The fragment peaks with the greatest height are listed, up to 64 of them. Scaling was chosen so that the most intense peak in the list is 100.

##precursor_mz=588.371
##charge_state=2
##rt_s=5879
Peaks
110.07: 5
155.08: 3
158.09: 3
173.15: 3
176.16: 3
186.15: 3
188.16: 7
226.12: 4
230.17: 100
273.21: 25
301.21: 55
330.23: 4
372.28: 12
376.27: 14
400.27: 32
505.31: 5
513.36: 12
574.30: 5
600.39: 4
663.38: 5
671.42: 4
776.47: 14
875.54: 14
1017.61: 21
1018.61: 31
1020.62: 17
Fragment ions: 376.27 is y1+, 505.31 is y2+, 663.38 is y4+, 776.47 is y5+, 875.54 is y6+, 301.21 is b1+, 400.27 is b2+, 513.36 is b3+, 600.39 is b4+, 671.42 is b5+, 273.21 is a1+, 372.28 is a2+, 230.17 is tag ion
ID: (tmt)-AVLSAEK(tmt)
How sure: firm
Modifications: a TMT 6/10/11-plex tag on the N-terminus and a TMT 6/10/11-plex tag on K7
Formula: C47[13C]8H96N10[15N]2O15
Cleavages seen: 6 of 6
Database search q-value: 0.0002
Order taken from the database: none

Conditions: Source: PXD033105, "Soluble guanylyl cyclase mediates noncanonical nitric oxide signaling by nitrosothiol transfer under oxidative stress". Organisms in this study: Mus musculus and Rattus norvegicus. Proteins were cut into peptides with trypsin. The instrument used was Q Exactive HF.